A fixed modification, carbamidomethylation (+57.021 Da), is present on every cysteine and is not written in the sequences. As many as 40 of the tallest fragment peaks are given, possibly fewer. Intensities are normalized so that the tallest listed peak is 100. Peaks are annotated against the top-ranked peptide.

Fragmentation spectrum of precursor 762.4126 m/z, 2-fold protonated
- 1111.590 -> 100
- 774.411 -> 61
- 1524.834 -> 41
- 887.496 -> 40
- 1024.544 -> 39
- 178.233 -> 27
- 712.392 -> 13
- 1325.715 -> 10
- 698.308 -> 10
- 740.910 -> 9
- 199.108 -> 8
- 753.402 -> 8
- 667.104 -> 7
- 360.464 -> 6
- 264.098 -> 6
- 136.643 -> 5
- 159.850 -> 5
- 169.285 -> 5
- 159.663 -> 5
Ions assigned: y6 774.411; y7 887.496; y8 1024.544; y9 1111.590; y11 1325.715; b2 199.108; parent-H2O²⁺ 753.402
Leading candidate: TPTISHITQEQIR [probable]
Monoisotopic mass: 1522.8104 Da; Precursor error: +0.2 ppm; Matched intensity: 66%; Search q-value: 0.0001; Observed mass: 1522.811 Da; Stretches of unproven order: T1-P2, T3-I4, T8-R13

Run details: The study's record names Spodoptera frugiperda and Trichoplusia ni. The sample: strain: High Five; material: cells; extract: tryptic peptides, high pH reversed-phase prefractionated; method: MaxQuant Andromeda peak list, HCD FTMS. Proteins were proteolysed with trypsin. The peak lists were processed by MaxQuant, which moves fragments of known charge to their 1+ m/z.